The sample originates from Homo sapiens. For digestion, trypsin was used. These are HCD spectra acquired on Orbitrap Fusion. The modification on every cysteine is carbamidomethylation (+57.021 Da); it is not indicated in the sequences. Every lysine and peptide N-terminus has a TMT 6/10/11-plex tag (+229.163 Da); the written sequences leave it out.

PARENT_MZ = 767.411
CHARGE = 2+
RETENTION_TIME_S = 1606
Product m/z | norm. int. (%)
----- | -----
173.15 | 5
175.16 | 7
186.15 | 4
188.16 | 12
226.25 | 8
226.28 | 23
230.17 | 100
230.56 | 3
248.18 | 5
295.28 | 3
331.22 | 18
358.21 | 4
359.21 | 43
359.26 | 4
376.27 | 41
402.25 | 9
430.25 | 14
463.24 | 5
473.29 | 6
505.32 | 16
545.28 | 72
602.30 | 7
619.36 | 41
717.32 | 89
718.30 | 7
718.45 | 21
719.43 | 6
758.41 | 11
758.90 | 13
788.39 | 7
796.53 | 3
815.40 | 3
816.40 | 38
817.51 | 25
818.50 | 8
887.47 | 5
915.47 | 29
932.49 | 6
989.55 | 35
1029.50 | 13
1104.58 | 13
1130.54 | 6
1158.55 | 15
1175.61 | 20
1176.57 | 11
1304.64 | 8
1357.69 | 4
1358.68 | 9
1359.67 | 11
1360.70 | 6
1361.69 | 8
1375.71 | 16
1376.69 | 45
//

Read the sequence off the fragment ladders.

Neutral precursor mass: 1532.807 Da, from m/z 767.411 at charge 2+.

y ions in order from the C-terminus, measured from water plus a proton (19.018):
y1 376.27: +357.25 = K(+229.16)
y2 505.32: +129.05 = E
y3 619.36: +114.04 = N
y(n) 989.55: +370.19 = an unassigned stretch
y(n) 1104.58: +115.03 = D
y(n) 1175.61: +71.03 = A
Going from the last y ion to the whole peptide (MH+): 358.20 = E with the terminal +229.16

The b ions, taken from the N-terminus, build up from a proton (1.007):
b1 359.21: +358.20 = E with the terminal +229.16
b2 430.25: +71.04 = A
b3 545.28: +115.03 = D
b4 602.30: +57.02 = G
b5 717.32: +115.02 = D
b6 816.40: +99.08 = V
b7 915.47: +99.07 = V
b8 1029.50: +114.03 = N
b9 1158.55: +129.05 = E
Subtracting water and the last b ion from MH+: 357.25 = K(+229.16)

The matched peptide is EADGDVVNEK, calculated mass 1532.809 Da.

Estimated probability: 99%
Peak labels:
230.17 → whole tag
331.22 → a1
359.21 → b1
376.27 → y1
402.25 → a2
430.25 → b2
505.32 → y2
545.28 → b3
602.30 → b4
619.36 → y3
717.32 → b5
758.41 → prec-H2O^2
758.90 → prec-NH3^2
816.40 → b6
887.47 → a7
915.47 → b7
989.55 → y7
1029.50 → b8
1104.58 → y8
1158.55 → b9
1175.61 → y9